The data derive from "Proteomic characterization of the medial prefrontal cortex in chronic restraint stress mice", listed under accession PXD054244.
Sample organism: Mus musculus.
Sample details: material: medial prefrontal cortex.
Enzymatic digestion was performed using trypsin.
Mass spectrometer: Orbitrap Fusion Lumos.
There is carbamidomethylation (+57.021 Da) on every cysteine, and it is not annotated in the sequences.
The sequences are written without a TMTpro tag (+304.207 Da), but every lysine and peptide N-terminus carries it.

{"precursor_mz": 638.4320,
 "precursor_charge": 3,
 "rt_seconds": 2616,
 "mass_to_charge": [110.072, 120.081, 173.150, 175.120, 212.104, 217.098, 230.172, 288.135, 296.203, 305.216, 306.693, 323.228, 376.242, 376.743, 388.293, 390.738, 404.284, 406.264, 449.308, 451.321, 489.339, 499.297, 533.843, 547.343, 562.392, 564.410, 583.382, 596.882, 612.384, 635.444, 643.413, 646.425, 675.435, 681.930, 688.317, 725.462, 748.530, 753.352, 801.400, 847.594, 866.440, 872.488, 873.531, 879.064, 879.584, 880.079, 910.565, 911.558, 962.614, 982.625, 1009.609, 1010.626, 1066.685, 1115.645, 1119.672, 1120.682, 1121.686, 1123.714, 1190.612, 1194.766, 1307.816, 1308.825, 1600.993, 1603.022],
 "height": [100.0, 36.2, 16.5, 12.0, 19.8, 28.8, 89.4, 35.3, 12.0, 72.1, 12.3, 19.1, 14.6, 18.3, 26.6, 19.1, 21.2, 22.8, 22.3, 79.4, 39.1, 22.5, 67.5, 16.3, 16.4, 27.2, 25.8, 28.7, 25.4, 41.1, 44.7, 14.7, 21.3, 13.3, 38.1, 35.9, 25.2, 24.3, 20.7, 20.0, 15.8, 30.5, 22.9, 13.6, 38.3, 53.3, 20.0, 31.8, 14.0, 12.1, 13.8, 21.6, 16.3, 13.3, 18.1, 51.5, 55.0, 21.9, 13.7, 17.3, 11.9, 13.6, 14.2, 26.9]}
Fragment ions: 451.321 = y1+, 305.216 = whole tag, 533.843 = b4++, 635.444 = y3+, 564.410 = y2+, 583.382 = b5++, 748.530 = y4+, 406.264 = b1+, 675.435 = b7++, 847.594 = y5+, 1066.685 = b4+, 962.614 = y6+
Candidate sequences:
1. TLKDVIALK, good
Modified residues: only the fixed ones | Molecular formula: C70[13C]21H160N14[15N]6O22 | Precursor mass error: +10.4 ppm | Bonds covered: 7 of 8 | Source protein: Contactin-associated protein-like 2 (Cntnap2, Q9CPW0) | Protein's organism: Mus musculus | Measured neutral mass: 1912.274 Da